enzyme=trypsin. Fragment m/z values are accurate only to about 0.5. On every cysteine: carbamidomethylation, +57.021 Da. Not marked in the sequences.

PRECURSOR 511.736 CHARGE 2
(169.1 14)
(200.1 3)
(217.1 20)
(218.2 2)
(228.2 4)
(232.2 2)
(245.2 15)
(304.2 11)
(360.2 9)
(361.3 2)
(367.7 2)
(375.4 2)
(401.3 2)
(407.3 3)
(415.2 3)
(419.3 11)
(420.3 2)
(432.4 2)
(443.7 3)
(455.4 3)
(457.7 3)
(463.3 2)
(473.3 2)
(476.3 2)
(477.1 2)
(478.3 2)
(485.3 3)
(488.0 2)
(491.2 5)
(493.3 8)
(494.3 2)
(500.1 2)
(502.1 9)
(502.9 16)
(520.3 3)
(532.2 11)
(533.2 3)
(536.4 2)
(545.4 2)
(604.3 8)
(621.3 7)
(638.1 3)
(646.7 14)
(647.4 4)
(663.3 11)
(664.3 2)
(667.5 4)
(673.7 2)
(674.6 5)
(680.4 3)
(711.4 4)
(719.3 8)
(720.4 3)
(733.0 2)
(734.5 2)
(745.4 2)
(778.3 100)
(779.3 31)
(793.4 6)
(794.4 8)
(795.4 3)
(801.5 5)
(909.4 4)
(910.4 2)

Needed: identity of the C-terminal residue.
That is arginine (R).

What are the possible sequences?
LMDMLDER [99%]

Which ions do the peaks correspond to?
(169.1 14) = ?
(200.1 3) = ?
(217.1 20) = a2
(218.2 2) = ?
(228.2 4) = ?
(232.2 2) = ?
(245.2 15) = b2
(304.2 11) = y2
(360.2 9) = b3
(361.3 2) = b3 M+1
(367.7 2) = ?
(375.4 2) = ?
(401.3 2) = y3-H2O
(407.3 3) = ?
(415.2 3) = ?
(419.3 11) = y3
(420.3 2) = y3 M+1
(432.4 2) = ?
(443.7 3) = ?
(455.4 3) = ?
(457.7 3) = ?
(463.3 2) = ?
(473.3 2) = b4-H2O
(476.3 2) = ?
(477.1 2) = ?
(478.3 2) = ?
(485.3 3) = ?
(488.0 2) = ?
(491.2 5) = b4
(493.3 8) = ?
(494.3 2) = ?
(500.1 2) = ?
(502.1 9) = ?
(502.9 16) = p-H2O++
(520.3 3) = ?
(532.2 11) = y4
(533.2 3) = y4 M+1
(536.4 2) = ?
(545.4 2) = ?
(604.3 8) = b5
(621.3 7) = ?
(638.1 3) = ?
(646.7 14) = ?
(647.4 4) = ?
(663.3 11) = y5
(664.3 2) = y5 M+1
(667.5 4) = ?
(673.7 2) = ?
(674.6 5) = ?
(680.4 3) = ?
(711.4 4) = ?
(719.3 8) = b6
(720.4 3) = b6 M+1
(733.0 2) = ?
(734.5 2) = ?
(745.4 2) = ?
(778.3 100) = y6
(779.3 31) = y6 M+1
(793.4 6) = ?
(794.4 8) = ?
(795.4 3) = ?
(801.5 5) = ?
(909.4 4) = y7
(910.4 2) = y7 M+1